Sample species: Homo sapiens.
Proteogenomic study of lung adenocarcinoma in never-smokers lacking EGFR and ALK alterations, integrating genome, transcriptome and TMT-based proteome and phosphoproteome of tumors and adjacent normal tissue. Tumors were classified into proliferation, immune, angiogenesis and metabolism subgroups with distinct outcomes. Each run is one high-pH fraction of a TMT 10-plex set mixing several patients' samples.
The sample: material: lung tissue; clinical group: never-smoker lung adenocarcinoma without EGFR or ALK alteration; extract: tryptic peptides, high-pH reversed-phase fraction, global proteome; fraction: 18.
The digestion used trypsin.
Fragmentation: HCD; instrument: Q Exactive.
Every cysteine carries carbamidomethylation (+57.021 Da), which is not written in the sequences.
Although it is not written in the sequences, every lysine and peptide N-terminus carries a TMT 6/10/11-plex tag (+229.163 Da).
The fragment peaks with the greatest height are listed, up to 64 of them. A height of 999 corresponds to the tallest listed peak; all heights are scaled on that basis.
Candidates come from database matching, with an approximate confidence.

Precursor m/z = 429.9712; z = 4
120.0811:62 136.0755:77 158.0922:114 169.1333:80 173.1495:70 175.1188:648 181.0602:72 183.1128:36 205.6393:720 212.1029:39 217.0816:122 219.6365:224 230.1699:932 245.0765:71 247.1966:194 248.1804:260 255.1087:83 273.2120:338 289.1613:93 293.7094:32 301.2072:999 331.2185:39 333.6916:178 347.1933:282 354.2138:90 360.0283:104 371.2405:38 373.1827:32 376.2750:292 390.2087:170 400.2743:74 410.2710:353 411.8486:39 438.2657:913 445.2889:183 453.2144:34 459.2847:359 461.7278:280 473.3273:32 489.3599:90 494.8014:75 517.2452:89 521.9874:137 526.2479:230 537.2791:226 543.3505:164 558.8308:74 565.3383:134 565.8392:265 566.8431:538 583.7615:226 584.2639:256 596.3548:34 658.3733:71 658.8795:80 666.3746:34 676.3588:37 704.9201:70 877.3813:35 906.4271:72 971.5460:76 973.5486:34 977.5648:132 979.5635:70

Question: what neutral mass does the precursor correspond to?
The calculation (m/z − 1.00728) × 4 returns 1715.856 Da.

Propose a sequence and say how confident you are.
AHLDEGGDRFTNR
How sure: 99%

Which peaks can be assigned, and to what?
immonium F: 120.08
y1-NH3: 158.09
y1: 175.12
DE-CO internal: 217.08
b2++: 219.64
whole tag: 230.17
DE internal: 245.08
a1: 273.21
y2: 289.16
b1: 301.21
b4++: 333.69
y5++: 347.19
y3-NH3: 373.18
y3: 390.21
a2: 410.27
b2: 438.27
y8-NH3++: 453.21
y8++: 461.73
y9-H2O++: 517.25
y9++: 526.25
y4: 537.28
y10++: 583.76
y10++ iso1: 584.26
b4: 666.37

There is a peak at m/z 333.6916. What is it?
The ion observed at m/z 333.6916 is b4++. It represents the first 4 residues (AHLD), charge 2+.

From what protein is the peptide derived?
Integrin alpha-11 (ITGA11, Q9UKX5), residues 706 to 718.